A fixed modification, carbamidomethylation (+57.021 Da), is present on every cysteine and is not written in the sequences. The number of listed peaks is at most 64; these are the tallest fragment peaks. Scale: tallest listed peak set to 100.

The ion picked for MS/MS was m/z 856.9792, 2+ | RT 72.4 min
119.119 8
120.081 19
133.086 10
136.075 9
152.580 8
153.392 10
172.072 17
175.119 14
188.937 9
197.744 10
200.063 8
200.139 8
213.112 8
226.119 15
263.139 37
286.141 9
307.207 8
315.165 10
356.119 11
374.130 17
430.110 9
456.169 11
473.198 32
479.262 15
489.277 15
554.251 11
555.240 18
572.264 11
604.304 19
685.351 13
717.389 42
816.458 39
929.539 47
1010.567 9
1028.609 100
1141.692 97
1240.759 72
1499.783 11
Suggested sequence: GNSDVVIVIVLDVTNR (almost certain, 99%)
Molecular formula: C74H129N21O25; Calculated monoisotopic mass: 1711.9468 Da; Precursor mass error: -1.8 ppm; Share of listed intensity explained: 73%; Bond coverage: 11 of 15; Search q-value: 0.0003; Neutral mass: 1711.944 Da
Assignments:
b2	172.072
y1	175.119
int VTN	315.165
b4-H2O	356.119
b4	374.130
b5-NH3	456.169
b5	473.198
y4	489.277
b6-H2O	554.251
b6-NH3	555.240
b6	572.264
y5	604.304
b7	685.351
y6	717.389
y7	816.458
y8	929.539
y9	1028.609
y10	1141.692
y11	1240.759

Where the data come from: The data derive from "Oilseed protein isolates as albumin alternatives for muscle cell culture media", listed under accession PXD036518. Recorded for this sample: organism: Brassica napus; material: rapeseed protein isolate; extract: alkaline extraction, acid precipitation, soluble at pH 7.2, ultrafiltration 3 kDa. The enzyme used for digestion was trypsin. MS2 spectra: HCD, acquired on Orbitrap Exploris 480.